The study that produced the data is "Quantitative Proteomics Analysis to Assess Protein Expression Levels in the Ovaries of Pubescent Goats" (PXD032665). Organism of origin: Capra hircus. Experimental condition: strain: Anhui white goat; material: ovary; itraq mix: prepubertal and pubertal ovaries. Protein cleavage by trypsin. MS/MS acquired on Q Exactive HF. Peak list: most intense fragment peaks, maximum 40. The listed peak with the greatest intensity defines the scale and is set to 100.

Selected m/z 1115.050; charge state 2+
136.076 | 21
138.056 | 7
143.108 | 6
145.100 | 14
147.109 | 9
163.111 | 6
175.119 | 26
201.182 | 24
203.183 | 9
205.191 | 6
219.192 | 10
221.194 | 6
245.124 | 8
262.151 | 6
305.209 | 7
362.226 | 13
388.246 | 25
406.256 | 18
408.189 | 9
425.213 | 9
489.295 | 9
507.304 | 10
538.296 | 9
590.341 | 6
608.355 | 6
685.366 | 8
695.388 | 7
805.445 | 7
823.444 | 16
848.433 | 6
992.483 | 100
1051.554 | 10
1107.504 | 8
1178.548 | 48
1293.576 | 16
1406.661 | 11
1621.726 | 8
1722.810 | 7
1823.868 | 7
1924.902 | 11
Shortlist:
* (itraq8)-TTTSQLDADGSYFLYSR	99%
Molecular formula: C91[13C]7H149N24[15N]O34; Backbone bonds with an ion: 15 of 16
Fragment assignments: y1 at 175.119 | y2 at 262.151 | y3 at 425.213 | y4 at 538.296 | y5 at 685.366 | y6 at 848.433 | y8 at 992.483 | y9 at 1107.504 | y10 at 1178.548 | y11 at 1293.576 | y12 at 1406.661 | y14 at 1621.726 | y15 at 1722.810 | y16 at 1823.868 | b1 at 406.256 | b2 at 507.304 | b3 at 608.355 | b4 at 695.388 | b5 at 823.444 | b7 at 1051.554 | y2-17 at 245.124 | y3-17 at 408.189 | b2-18 at 489.295 | b3-18 at 590.341 | b5-18 at 805.445 | Y immonium at 136.076